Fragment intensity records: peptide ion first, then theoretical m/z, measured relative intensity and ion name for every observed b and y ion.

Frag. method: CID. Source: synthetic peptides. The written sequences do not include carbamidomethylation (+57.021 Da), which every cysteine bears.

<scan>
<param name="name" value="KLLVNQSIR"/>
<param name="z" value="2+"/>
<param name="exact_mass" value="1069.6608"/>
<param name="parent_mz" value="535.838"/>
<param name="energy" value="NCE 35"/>
<masses>175.119 227.673 242.186 288.203 348.724 355.270 375.235 415.248 454.339 471.790 503.294 568.382 617.337 696.440 716.405 783.472 829.489 896.556 942.573</masses>
<heights>7 3 8 3 2 6 9 2 13 8 14 2 40 3 43 3 100 9 65</heights>
<assignment>"y1" "b4^2" "b2" "y2" "b6^2" "b3" "y3" "y7^2" "b4" "y8^2" "y4" "b5" "y5" "b6" "y6" "b7" "y7" "b8" "y8"</assignment>
</scan>

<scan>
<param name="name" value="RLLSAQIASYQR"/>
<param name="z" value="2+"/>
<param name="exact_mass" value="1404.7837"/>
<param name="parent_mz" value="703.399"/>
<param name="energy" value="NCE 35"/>
<masses>383.277 466.241 470.309 541.346 553.273 624.310 625.349 669.404 737.394 782.488 853.525 865.453 936.490 940.557 1023.522 1103.621 1136.606 1231.679 1249.690</masses>
<heights>18 18 18 18 18 36 18 64 36 64 100 27 27 73 55 55 73 91 82</heights>
<assignment>"b3" "y3" "b4" "b5" "y4" "y5" "y11^2" "b6" "y6" "b7" "b8" "y7" "y8" "b9" "y9" "b10" "y10" "b11" "y11"</assignment>
</scan>

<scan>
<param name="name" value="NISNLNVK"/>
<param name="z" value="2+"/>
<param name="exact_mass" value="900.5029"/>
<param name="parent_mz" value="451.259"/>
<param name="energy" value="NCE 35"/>
<masses>147.113 228.134 246.181 315.166 337.695 360.224 394.237 429.209 473.308 542.293 587.351 656.336 674.383 755.405 787.467</masses>
<heights>3 23 3 2 87 3 51 10 2 3 5 2 100 5 4</heights>
<assignment>"y1" "b2" "y2" "b3" "y6^2" "y3" "y7^2" "b4" "y4" "b5" "y5" "b6" "y6" "b7" "y7"</assignment>
</scan>

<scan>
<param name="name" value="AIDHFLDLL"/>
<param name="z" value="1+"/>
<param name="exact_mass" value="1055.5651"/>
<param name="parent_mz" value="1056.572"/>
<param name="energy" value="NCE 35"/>
<masses>437.214 584.283 697.367 757.424 812.394 872.451 925.478</masses>
<heights>3 14 17 6 52 6 100</heights>
<assignment>"b4" "b5" "b6" "y6" "b7" "y7" "b8"</assignment>
</scan>

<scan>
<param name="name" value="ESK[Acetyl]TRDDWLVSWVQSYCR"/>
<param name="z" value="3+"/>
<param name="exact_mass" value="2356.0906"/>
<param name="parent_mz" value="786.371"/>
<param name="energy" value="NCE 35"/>
<masses>244.621 335.150 357.155 387.187 406.690 488.235 498.213 499.729 530.738 543.245 585.245 587.280 592.779 636.815 644.336 649.322 680.331 713.304 742.361 759.363 773.370 812.372 822.904 857.388 874.390 886.934 930.450 935.439 985.963 998.451 1011.981 1060.469 1071.015 1085.483 1091.997 1114.531 1173.553 1184.552 1272.622 1297.636 1359.654 1545.733</masses>
<heights>1 13 4 2 1 8 37 13 7 22 65 28 6 35 6 6 28 100 12 16 46 67 64 5 4 72 39 2 7 31 22 4 3 51 29 7 11 10 15 3 7 2</heights>
<assignment>"b4^2" "y2" "y5^2" "b3" "y6^2" "b4" "y3" "y7^2" "b8^2" "y8^2" "y4" "b9^2" "y9^2" "b10^2" "b5" "y10^2" "b11^2" "y5" "y11^2" "b6" "b12^2" "y6" "b13^2" "y13^2" "b7" "b14^2" "b15^2" "y14^2" "y15^2" "y7" "b16^2" "b8" "y16^2" "y8" "b17^2" "y17^2" "b9" "y9" "b10" "y10" "b11" "b12"</assignment>
</scan>

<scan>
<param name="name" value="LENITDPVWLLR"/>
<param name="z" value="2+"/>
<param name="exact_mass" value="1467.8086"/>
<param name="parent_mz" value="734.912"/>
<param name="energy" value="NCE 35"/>
<masses>243.134 288.203 357.177 401.287 470.261 556.827 571.309 587.366 613.848 678.370 686.336 783.388 882.457 898.515 999.562 1068.536 1112.646 1181.620 1226.689 1294.704</masses>
<heights>6 4 17 9 19 3 14 17 11 79 33 60 7 44 100 10 10 6 14 10</heights>
<assignment>"b2" "y2" "b3" "y3" "b4" "y9^2" "b5" "y4" "y10^2" "y11^2" "b6" "b7" "b8" "y7" "y8" "b9" "y9" "b10" "y10" "b11"</assignment>
</scan>

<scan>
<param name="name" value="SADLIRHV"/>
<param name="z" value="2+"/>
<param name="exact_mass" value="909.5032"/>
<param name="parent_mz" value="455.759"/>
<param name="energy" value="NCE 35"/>
<masses>159.076 255.145 262.669 274.103 319.211 376.724 387.187 397.219 411.246 412.243 500.271 524.330 637.414 656.373 752.441 793.432 823.478</masses>
<heights>18 17 2 67 32 100 26 81 67 37 6 95 40 33 59 21 1</heights>
<assignment>"b2" "y2" "y4^2" "b3" "y5^2" "y6^2" "b4" "b7^2" "y3" "y7^2" "b5" "y4" "y5" "b6" "y6" "b7" "y7"</assignment>
</scan>

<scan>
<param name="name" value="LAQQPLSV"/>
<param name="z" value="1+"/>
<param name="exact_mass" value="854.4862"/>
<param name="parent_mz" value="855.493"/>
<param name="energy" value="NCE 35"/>
<masses>313.187 318.202 415.255 441.246 538.298 543.314 651.382 671.372 738.414 742.409</masses>
<heights>11 1 81 47 8 20 50 22 100 2</heights>
<assignment>"b3" "y3" "y4" "b4" "b5" "y5" "b6" "y6" "b7" "y7"</assignment>
</scan>

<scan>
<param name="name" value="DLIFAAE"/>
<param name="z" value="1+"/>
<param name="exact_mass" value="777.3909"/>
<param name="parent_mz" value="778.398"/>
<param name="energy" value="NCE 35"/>
<masses>290.135 342.202 437.203 489.271 550.287 560.308 631.345 663.371</masses>
<heights>1 5 14 9 6 45 100 4</heights>
<assignment>"y3" "b3" "y4" "b4" "y5" "b5" "b6" "y6"</assignment>
</scan>

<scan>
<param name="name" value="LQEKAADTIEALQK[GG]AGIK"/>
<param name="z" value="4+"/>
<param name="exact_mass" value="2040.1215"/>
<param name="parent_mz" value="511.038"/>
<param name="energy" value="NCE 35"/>
<masses>147.113 242.150 260.197 314.863 315.700 317.218 321.184 357.877 371.193 378.698 379.730 388.255 395.571 429.222 436.272 467.596 471.790 485.764 491.275 499.287 514.954 536.311 550.285 551.965 557.653 570.325 575.644 585.804 592.854 594.651 600.667 630.393 632.346 641.362 642.346 643.377 700.891 706.375 736.409 756.389 758.452 771.928 827.444 857.436 862.963 871.536 891.473 942.573 970.520 1071.616 1099.563 1170.600</masses>
<heights>2 20 4 1 6 17 3 1 31 11 11 38 6 12 12 5 32 17 17 13 2 18 24 11 6 7 8 56 24 100 97 43 12 8 11 98 18 9 5 5 35 5 6 9 1 3 16 3 3 1 1 2</heights>
<assignment>"y1" "b2" "y2" "y8^3" "y5^2" "y3" "b6^2" "y9^3" "b3" "b7^2" "y6^2" "y4" "y10^3" "b8^2" "y7^2" "y12^3" "y8^2" "b9^2" "y13^3" "b4" "y14^3" "y9^2" "b10^2" "b14^3" "y15^3" "b5" "b15^3" "b11^2" "y10^2" "b16^3" "y16^3" "y5" "b17^3" "b6" "b12^2" "y11^2" "y12^2" "b13^2" "y13^2" "b7" "y6" "y14^2" "b14^2" "b8" "b15^2" "y7" "b16^2" "y8" "b9" "y9" "b10" "b11"</assignment>
</scan>

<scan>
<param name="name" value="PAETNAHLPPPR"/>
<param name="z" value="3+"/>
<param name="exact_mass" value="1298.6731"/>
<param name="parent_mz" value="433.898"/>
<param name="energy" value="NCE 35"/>
<masses>169.097 233.642 272.172 290.184 298.140 358.714 361.167 369.224 394.232 417.709 466.277 501.778 513.230 566.299 579.361 584.267 601.817 721.326 834.410</masses>
<heights>5 13 1 2 2 2 65 6 1 71 100 5 2 31 11 5 18 14 4</heights>
<assignment>"b2" "y4^2" "y2" "y5^2" "b3" "y6^2" "b7^2" "y3" "y7^2" "b8^2" "y4" "y9^2" "b5" "y10^2" "y5" "b6" "y11^2" "b7" "b8"</assignment>
</scan>